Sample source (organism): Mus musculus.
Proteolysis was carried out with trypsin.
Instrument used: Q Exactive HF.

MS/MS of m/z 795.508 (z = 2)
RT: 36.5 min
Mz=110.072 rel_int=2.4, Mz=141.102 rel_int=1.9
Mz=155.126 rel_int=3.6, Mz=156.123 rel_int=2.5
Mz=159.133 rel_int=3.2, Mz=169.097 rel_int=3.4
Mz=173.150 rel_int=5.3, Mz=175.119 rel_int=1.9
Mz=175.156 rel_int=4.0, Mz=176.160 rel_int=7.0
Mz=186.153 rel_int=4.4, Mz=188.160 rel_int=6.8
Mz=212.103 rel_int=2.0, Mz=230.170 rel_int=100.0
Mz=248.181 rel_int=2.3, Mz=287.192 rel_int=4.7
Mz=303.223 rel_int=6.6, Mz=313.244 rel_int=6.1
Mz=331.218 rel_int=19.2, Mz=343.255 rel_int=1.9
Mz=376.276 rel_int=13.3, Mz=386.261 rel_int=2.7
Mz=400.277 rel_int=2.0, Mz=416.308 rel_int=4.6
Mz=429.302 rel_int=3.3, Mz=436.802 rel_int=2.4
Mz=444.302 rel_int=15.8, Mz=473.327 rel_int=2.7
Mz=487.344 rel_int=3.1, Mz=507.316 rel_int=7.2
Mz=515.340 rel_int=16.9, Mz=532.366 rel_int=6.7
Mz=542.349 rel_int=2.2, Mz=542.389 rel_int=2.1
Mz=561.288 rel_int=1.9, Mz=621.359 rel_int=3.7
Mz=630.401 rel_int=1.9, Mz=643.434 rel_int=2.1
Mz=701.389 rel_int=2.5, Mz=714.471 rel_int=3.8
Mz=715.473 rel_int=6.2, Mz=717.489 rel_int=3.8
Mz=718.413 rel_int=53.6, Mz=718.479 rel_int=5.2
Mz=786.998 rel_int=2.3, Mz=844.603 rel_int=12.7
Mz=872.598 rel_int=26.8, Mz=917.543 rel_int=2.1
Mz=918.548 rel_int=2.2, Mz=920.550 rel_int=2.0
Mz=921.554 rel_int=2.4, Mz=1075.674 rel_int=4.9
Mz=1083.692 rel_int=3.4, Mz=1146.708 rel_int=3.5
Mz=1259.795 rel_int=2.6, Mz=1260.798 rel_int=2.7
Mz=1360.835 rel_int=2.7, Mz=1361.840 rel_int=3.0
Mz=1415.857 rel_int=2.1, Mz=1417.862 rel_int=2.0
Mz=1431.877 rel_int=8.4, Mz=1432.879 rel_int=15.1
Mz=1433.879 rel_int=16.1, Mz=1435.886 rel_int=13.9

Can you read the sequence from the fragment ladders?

Since the precursor at m/z 795.508 has charge 2+, its neutral mass is 1589.001 Da.

y-ion ladder, read starting at the C-terminus, from H2O plus a proton (19.018):
y1 376.276: +357.258 = K(+229.16)
y2 507.316: +131.040 = M
y3 621.359: +114.043 = N
y4 718.413: +97.054 = P
y5 1075.674: +357.261 = K(+229.16)
y6 1146.708: +71.034 = A
y7 1259.795: +113.087 = L/I
Taking the last y ion from MH+ leaves 330.21 = T with the terminal +229.16

From a start of one proton (1.007), the b ions read from the N-terminal end:
b1 331.218: +330.211 = T with the terminal +229.16
b2 444.302: +113.084 = L/I
b3 515.340: +71.038 = A
b4 872.598: +357.258 = K(+229.16)
b6 1083.692: +211.094 = a gap that fits N + P (order open)
Whole peptide (MH+, less water) minus the last b ion: 488.31 = a gap that fits K(+229.16) + M (order open)

Assigned peptide [+229.1629]-TLAK[+229.1629]PNMK[+229.1629], theoretical mass 1588.994 Da. Telling L from I takes more than these masses.

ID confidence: 0.99
Ions assigned:
mz,ion
230.170,cleaved tag
718.413,y4
872.598,b4
331.218,b1
515.340,b3
444.302,b2
376.276,y1
844.603,a4
507.316,y2
303.223,a1
1075.674,y5
416.308,a2
621.359,y3
1146.708,y6
1083.692,b6
429.302,int AK[+229.1629]
487.344,a3
1260.798,y7 13C
1259.795,y7
701.389,y4-NH3
436.802,b4++
786.998,parent-NH3++
542.349,b6++
542.389,int LAK[+229.1629]
212.103,int PN
630.401,y7++